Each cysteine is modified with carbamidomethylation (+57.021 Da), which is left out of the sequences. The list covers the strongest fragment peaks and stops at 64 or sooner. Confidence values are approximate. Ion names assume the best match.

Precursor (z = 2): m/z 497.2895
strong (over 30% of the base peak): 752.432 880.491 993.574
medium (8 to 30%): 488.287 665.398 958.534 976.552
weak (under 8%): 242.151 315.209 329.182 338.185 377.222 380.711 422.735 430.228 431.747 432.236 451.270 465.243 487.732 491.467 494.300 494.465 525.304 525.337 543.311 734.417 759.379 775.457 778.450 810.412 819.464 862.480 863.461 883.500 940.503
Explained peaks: y2 +YR = 338.185; y3 +L = 451.270; y4 +K(+86.04) = 665.398; y5 +S = 752.432; y6 +Q = 880.491; b2 +IQ = 242.151; b3 +S = 329.182; b4 +K(+86.04) = 543.311; b6 +LY = 819.464; y5-H2O = 734.417; y6-H2O = 862.480; y6-NH3 = 863.461; y6-H2O^2 = 431.747; y6-NH3^2 = 432.236; b4-H2O = 525.304; precursor-H2O^2 = 488.287; precursor = 993.574; internal QSK(+86.04) = 430.228
Candidates:
1) IQSK(+86.04)LYR - 0.90
Mods: hydroxyisobutyrylation on K4
Precursor error: -1.0 ppm
Intensity explained: 84%
Bonds covered: 6 of 6
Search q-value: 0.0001
Taxon: Mus musculus
Precursor neutral mass: 992.564 Da
Stretches of unproven order: none

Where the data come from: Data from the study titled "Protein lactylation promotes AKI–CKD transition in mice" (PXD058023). Sample species: Mus musculus. Experimental condition: material: kidney. The digesting enzyme was trypsin. Spectra from timsTOF Pro. Fragment peaks have been charge-reduced to 1+ wherever their charge could be determined.